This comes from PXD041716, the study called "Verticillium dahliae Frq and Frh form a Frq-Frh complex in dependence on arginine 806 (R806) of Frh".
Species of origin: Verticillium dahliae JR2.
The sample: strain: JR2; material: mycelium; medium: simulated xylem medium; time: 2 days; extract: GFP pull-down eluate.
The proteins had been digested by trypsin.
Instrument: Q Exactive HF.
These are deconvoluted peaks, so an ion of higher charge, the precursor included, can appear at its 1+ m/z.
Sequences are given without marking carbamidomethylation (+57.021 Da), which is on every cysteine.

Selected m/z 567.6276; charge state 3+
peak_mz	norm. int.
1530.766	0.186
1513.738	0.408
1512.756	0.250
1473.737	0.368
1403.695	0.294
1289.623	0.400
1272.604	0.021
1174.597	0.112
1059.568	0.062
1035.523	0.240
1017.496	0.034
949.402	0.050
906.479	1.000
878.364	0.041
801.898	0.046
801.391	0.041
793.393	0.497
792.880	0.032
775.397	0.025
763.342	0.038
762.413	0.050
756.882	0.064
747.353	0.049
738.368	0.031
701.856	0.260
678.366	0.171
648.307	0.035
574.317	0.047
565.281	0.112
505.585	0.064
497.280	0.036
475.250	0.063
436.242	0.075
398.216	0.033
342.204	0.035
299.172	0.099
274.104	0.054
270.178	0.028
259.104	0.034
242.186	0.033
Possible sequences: {"GLQIDDEEVKVAQEK": "confident"}
Modifications: none
Error: -1.1 ppm
Matched intensity: 36%
Cleavages seen: 7 of 14
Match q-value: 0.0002
From protein: Alanine--tRNA ligase (ALA1, A0A2J8DPF8)
Position in protein: 438-452
Organism: Verticillium dahliae
Order not shown by the fragments: G1-L2, E7-K10, A12-K15
Fragment ions:
1513.738  y13-NH3
1289.623  y11
701.856  y12++
1512.756  y13-H2O
1530.766  y13
1174.597  y10
299.172  b3
756.882  y13-H2O++
475.250  y4
1059.568  y9
574.317  y5
1272.604  y11-NH3